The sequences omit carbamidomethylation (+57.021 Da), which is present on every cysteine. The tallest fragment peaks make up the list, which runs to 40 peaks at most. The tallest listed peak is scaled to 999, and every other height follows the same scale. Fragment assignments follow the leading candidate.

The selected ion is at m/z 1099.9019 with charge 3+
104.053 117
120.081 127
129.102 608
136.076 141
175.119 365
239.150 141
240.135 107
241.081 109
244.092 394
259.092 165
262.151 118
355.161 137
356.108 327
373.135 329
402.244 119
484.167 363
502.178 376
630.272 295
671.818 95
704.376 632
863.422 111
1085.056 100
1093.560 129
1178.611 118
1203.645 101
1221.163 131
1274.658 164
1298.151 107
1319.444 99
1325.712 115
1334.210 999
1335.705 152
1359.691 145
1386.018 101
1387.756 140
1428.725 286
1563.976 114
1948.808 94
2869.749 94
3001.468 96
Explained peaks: 175.12 (y(1)), 262.15 (y(2)), 704.38 (y(6)), 1203.65 (y(10)), 1274.66 (y(11)), 1387.76 (y(12)), 1178.61 (y(21)^2), 1334.21 (y(24)^2), 259.09 (b(2)), 502.18 (b(4)), 630.27 (b(5)), 1325.71 (y(24)-NH3^2), 241.08 (b(2)-H2O), 356.11 (b(3)-H2O), 484.17 (b(4)-H2O), 355.16 (b(6)-H2O^2), 1093.56 (parent-H2O^3), 244.09 (internal DQ), 373.14 (internal EDQ), 104.05 (M immonium)
Possible sequences:
* EEDQKPLTSSNPVLELELAEEKLPMTLSR as its M+1 isotope - 90%
Modified residues: none; Calculated mass: 3295.6857 Da; Share of listed intensity explained: 65%; Bonds covered: 10 of 28; Neutral mass: 3296.684 Da (M+1 peak)

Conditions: The sample is from Homo sapiens. Experimental condition: method: strong cation exchange fractionation; extract: strong cation exchange peptide fraction; fraction: SCX fraction 5. Enzymatic digestion was performed using trypsin. Ion dissociation was performed by HCD.